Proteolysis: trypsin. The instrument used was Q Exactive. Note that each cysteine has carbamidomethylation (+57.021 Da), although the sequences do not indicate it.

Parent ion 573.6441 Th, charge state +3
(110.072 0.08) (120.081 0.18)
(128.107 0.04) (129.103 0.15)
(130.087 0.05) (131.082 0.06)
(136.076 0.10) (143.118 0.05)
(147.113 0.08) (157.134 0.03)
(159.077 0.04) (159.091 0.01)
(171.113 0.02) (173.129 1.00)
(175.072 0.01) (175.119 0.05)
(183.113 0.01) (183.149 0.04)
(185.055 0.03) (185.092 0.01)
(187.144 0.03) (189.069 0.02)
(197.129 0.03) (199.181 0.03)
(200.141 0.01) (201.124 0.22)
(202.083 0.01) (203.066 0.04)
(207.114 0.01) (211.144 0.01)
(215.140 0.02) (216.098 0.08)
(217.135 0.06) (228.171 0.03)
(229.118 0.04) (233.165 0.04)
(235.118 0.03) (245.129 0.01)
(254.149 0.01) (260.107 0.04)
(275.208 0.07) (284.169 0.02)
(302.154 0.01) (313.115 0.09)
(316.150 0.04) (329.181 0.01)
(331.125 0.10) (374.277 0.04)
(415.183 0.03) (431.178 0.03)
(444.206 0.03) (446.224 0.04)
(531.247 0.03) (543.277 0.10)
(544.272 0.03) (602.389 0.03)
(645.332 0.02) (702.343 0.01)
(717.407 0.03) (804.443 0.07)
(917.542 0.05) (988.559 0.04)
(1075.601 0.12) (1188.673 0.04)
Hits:
- SLDSQISALSDDIVKK [99%]
PTMs: none
Elemental formula: C73H127N19O28
Calculated monoisotopic mass: 1717.9098 Da
Explained intensity: 68%
Bond coverage: 12 of 15
Stretches of unproven order: S1-L2, S4-Q5, D12-I13
Ion assignments: 129.103 (y1-H2O), 130.087 (y1-NH3), 131.082 (internal-SA-CO), 147.113 (y1), 159.077 (internal-SA), 173.129 (a2), 175.072 (internal-DS-CO), 183.113 (b2-H2O), 185.055 (internal-DS-H2O), 201.124 (b2), 203.066 (internal-DS), 216.098 (internal-SQ), 228.171 (internal-VK), 229.118 (internal-LD), 275.208 (y2), 313.115 (internal-DSQ-H2O), 316.150 (b3), 329.181 (internal-SQI), 331.125 (internal-DSQ), 374.277 (y3), 431.178 (internal-LSDD), 444.206 (internal-LDSQ), 531.247 (b5), 602.389 (y5), 717.407 (y6), 804.443 (y7), 917.542 (y8), 988.559 (y9), 1075.601 (y10), 1188.673 (y11)